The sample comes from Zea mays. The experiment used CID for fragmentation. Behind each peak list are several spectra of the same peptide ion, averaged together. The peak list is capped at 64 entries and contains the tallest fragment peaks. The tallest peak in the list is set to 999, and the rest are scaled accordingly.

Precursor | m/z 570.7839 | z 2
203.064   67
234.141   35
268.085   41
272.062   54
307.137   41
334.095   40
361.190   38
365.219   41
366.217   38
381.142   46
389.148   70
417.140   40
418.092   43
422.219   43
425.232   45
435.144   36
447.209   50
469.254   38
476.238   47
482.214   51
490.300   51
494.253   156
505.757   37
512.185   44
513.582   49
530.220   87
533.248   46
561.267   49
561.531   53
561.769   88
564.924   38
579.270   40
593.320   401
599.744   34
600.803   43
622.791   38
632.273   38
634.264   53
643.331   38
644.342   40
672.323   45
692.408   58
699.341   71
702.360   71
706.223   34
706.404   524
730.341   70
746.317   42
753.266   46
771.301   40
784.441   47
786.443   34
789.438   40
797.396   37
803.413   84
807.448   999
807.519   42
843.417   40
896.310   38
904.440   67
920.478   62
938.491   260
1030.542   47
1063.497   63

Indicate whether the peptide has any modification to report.
None.

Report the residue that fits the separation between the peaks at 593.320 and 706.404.
The spacing of 113.084 matches leucine or isoleucine (L/I), whose residue mass is 113.084.

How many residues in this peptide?
10 residues.

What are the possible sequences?
SDMTIVEAFK
Reliability: 99%
Competing matches: none close

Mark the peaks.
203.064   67 b2
234.141   35 ?
268.085   41 ?
272.062   54 ?
307.137   41 ?
334.095   40 b3
361.190   38 ?
365.219   41 y3
366.217   38 ?
381.142   46 ?
389.148   70 ?
417.140   40 b4-H2O
418.092   43 ?
422.219   43 ?
425.232   45 ?
435.144   36 b4
447.209   50 internal VEAF
469.254   38 ?
476.238   47 y4-H2O
482.214   51 ?
490.300   51 ?
494.253   156 y4
505.757   37 ?
512.185   44 ?
513.582   49 ?
530.220   87 b5-H2O
533.248   46 ?
561.267   49 ?
561.531   53 ?
561.769   88 prec-H2O(2+)
564.924   38 ?
579.270   40 ?
593.320   401 y5
599.744   34 ?
600.803   43 ?
622.791   38 ?
632.273   38 ?
634.264   53 ?
643.331   38 ?
644.342   40 ?
672.323   45 ?
692.408   58 ?
699.341   71 ?
702.360   71 ?
706.223   34 ?
706.404   524 y6
730.341   70 ?
746.317   42 ?
753.266   46 ?
771.301   40 ?
784.441   47 ?
786.443   34 ?
789.438   40 y7-H2O
797.396   37 ?
803.413   84 ?
807.448   999 y7
807.519   42 ?
843.417   40 ?
896.310   38 ?
904.440   67 ?
920.478   62 y8-H2O
938.491   260 y8
1030.542   47 ?
1063.497   63 ?

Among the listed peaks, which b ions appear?
b2, b3 and b4.

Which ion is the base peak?
The identity of the m/z 807.448 peak is y7: the last 7 residues (TIVEAFK), charge 1+.

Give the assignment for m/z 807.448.
Peak m/z 807.448 -> y7: the last 7 residues (TIVEAFK), charge 1+.

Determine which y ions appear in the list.
y3, y4, y5, y6, y7 and y8.